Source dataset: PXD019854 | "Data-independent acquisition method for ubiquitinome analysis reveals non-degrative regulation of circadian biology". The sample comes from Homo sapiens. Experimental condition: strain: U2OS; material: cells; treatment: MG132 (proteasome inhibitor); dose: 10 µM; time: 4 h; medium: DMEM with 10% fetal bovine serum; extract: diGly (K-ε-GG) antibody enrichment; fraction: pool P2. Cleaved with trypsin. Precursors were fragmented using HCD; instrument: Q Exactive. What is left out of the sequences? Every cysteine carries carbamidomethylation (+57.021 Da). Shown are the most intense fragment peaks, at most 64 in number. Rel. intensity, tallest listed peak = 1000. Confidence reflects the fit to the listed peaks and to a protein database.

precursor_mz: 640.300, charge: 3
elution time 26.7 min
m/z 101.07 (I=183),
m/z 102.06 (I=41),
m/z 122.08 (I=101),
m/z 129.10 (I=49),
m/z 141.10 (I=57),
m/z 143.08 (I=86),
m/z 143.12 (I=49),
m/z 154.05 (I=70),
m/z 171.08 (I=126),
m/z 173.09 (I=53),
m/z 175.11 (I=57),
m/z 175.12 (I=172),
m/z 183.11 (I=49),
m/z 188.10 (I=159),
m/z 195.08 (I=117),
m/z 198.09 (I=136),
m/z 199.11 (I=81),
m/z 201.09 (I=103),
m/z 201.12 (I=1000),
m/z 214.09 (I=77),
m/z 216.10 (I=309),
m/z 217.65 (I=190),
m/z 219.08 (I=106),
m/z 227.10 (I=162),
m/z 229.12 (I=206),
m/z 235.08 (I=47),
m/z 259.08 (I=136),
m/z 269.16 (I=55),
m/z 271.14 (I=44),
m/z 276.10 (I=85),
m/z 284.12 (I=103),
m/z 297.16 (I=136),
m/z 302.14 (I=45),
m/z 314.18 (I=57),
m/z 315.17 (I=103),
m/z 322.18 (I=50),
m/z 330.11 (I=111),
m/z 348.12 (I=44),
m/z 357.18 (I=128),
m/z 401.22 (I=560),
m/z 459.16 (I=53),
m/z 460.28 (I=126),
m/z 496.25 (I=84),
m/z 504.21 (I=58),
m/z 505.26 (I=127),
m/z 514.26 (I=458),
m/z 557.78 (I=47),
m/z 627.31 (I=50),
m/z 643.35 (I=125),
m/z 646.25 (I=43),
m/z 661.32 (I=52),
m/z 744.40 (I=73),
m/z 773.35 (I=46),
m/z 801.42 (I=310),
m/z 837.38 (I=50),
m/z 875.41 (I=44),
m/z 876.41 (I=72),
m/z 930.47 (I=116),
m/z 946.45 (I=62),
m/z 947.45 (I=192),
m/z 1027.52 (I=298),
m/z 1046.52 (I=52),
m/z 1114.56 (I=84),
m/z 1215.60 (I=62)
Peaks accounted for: 175.12 -> y1 +R, 401.22 -> y3 +PE, 643.35 -> y4 +K(gg), 322.18 -> y4²⁺, 744.40 -> y5 +T, 801.42 -> y6 +G, 930.47 -> y7 +E, 1027.52 -> y8 +P, 514.26 -> y8²⁺, 1114.56 -> y9 +S, 557.78 -> y9²⁺, 1215.60 -> y10 +T, 229.12 -> b2 +DI, 357.18 -> b3 +Q, 504.21 -> b4 +M(ox), 505.26 -> y8-H2O²⁺, 773.35 -> y13-NH3²⁺, 837.38 -> y14-NH3²⁺, 201.12 -> a2, 173.09 -> AE-CO internal, 199.11 -> PE-CO internal, 201.09 -> AE internal, 219.08 -> M(ox)A internal, 227.10 -> PE internal, 276.10 -> QM(ox) internal, 284.12 -> PEG internal, 302.14 -> AET internal, 330.11 -> M(ox)AE-H2O internal, 348.12 -> M(ox)AE internal, 627.31 -> PEGTK(gg) internal, 101.07 -> immonium Q, 102.06 -> immonium E
Peptide: DIQM(ox)AETSPEGTK(gg)PER
Reliability: 99%
Elemental formula: C77H127N23O32S
Monoisotopic mass: 1917.8738 Da
Share of listed intensity explained: 63%
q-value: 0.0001
Protein: ATPase MORC2 (MORC2, Q9Y6X9)
Organism: Homo sapiens